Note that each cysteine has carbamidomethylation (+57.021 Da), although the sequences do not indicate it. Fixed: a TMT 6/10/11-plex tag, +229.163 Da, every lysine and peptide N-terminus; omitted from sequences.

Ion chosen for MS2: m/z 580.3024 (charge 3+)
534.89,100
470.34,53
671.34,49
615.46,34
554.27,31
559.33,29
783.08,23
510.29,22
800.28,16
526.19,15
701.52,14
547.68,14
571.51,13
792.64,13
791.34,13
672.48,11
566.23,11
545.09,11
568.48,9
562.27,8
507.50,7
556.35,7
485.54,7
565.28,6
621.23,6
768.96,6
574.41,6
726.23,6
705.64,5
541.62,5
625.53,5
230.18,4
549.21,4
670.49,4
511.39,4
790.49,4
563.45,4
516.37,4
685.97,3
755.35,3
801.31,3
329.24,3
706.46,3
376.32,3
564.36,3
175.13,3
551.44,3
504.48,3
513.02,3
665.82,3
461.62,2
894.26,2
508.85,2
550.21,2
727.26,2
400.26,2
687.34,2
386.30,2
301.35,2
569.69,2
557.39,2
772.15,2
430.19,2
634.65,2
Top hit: VGVADEGRTDTAYR (confidence 99%)
Mods: only the fixed ones; Formula: C70[13C]4H120N21[15N]O26; Calculated mass: 1737.8849 Da; Precursor error: +0.3 ppm; Explained intensity: 56%; Species: Homo sapiens; Observed mass: 1737.885 Da
Peaks accounted for: 175.13 -> y1, 510.29 -> y4, 470.34 -> y8(2+), 534.89 -> y9(2+), 329.24 -> b1, 386.30 -> b2, 556.35 -> b4, 671.34 -> b5, 800.28 -> b6, 615.46 -> b10(2+), 665.82 -> b11(2+), 701.52 -> b12(2+), 783.08 -> b13(2+), 526.19 -> y9-NH3(2+) or y9-H2O(2+), 511.39 -> y4 M+1, 557.39 -> b4 M+1, 672.48 -> b5 M+1, 801.31 -> b6 M+1

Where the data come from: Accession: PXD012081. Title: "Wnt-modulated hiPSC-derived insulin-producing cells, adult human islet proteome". Species sampled: Homo sapiens. Digestion of the proteins employed trypsin. Fragment spectra were generated by CID and measured on Orbitrap Fusion. Fragment tolerance: 0.5 m/z.